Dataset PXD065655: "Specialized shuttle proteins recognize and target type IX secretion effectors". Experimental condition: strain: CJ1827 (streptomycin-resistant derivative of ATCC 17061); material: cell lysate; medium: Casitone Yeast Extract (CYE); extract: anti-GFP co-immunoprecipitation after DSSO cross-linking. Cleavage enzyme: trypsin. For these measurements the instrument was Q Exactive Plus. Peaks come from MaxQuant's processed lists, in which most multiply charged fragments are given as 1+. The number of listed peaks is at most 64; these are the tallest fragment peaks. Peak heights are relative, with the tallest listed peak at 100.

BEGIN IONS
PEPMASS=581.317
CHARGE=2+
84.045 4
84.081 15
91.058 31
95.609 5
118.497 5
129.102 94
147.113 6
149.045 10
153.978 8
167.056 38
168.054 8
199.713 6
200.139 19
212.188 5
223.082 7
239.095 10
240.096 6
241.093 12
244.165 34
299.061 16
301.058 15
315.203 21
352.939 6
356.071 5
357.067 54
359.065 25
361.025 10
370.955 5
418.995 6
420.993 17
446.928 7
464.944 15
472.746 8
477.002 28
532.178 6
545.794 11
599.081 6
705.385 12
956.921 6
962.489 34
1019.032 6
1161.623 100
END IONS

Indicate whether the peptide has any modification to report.
No.

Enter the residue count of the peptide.
10 amino acid residues.

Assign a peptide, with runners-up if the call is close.
* AKEQFKDAPK - very strong

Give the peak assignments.
147.113 [y1 +K] | 244.165 [y2 +P] | 315.203 [y3 +A] | 705.385 [y6 +FKD] | 962.489 [y8 +EQ] | 545.794 [y9++ +K] | 200.139 [b2 +AK] | 129.102 [y1-H2O] | 472.746 [y8-H2O++] | 1161.623 [prec] | 84.045 [immonium E-H2O] | 84.081 [immonium K-NH3]